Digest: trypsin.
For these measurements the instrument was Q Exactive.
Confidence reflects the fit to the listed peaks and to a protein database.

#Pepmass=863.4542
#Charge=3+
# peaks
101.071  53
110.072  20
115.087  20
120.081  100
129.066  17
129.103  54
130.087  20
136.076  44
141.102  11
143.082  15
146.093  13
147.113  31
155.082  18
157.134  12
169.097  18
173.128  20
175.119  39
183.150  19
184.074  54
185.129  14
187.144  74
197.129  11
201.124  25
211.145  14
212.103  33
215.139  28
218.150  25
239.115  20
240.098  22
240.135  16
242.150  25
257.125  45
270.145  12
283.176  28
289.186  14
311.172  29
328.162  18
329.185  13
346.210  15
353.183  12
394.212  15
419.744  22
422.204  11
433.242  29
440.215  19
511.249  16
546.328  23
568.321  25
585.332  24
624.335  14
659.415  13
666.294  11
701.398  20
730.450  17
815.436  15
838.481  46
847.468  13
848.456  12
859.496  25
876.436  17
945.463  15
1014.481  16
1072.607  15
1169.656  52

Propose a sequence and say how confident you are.
TLGARS[Phospho]PLSSLQQPGGVEALLSGAAK (confidence 0.95)

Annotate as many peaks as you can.
- a2+, 187.14
- y1-H2O+, 129.10
- imm. Q, 101.07
- y13+, 1169.66
- internal-PGG, 212.10
- y1+, 147.11
- internal-PGGV, 311.17
- y5+, 433.24
- b2+, 215.14
- y2-NH3+, 201.12
- y9+, 859.50
- y2+, 218.15
- b6-H3PO4+, 568.32
- internal-LGA, 242.15
- y13++, 585.33
- y6+, 546.33
- y1-NH3+, 130.09
- internal-PGGVE, 440.22
- y8+, 730.45
- b8+, 876.44
- internal-PGGVEA, 511.25
- y4+, 346.21
- b9-H2O+, 945.46
- y12+, 1072.61
- y3+, 289.19
- y7+, 659.42
- y4-NH3+, 329.19
- y18-NH3++, 848.46
- b2-H2O+, 197.13
- b6+, 666.29

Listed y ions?
y1, y2, y3, y4, y5, y6, y7, y8, y9, y12 and y13.

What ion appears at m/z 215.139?
At m/z 215.139 the ion is b2+, which denotes the first 2 residues (TL), charge 1+.

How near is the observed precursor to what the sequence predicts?
The expected m/z is 863.4530, making the error +1.4 ppm.

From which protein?
Rab-GAP TBC domain-containing protein (NCU06257, Q7SB56), residues 406 to 431.